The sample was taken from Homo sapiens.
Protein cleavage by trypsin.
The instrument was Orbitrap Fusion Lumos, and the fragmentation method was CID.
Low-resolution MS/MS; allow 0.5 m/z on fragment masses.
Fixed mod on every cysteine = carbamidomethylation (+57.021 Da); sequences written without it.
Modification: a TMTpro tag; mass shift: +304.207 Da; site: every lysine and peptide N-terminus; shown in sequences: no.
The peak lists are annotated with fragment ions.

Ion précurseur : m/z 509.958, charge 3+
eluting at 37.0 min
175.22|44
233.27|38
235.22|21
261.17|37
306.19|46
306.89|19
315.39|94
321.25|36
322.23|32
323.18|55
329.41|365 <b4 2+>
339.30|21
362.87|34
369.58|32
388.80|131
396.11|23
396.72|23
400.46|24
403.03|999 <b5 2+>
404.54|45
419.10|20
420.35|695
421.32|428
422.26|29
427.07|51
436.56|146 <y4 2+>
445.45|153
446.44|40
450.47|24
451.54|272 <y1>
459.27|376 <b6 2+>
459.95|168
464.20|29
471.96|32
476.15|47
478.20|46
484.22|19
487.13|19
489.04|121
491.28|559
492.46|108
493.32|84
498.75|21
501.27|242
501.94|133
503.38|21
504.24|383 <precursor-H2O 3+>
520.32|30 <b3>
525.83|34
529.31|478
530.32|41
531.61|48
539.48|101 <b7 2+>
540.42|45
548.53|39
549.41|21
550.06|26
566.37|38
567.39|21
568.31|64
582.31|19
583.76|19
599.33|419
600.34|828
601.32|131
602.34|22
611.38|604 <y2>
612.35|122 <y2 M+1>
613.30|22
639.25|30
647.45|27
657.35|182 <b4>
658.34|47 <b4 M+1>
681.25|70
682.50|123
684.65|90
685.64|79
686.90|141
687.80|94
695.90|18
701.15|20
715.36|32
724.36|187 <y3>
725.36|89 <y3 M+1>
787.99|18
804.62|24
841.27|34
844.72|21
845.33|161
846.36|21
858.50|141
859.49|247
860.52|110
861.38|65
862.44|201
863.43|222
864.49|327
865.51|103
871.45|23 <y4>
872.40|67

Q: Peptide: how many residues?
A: 8 amino acid residues.

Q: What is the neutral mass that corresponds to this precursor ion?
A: First m/z − 1.00728, then × 3: 1526.852 Da.

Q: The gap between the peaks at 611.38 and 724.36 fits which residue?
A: Between the peaks lies a gap of 112.98, matching leucine or isoleucine (L/I), for which the residue mass is 113.08.

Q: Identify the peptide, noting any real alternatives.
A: TGGHFICK
Match probability: 85%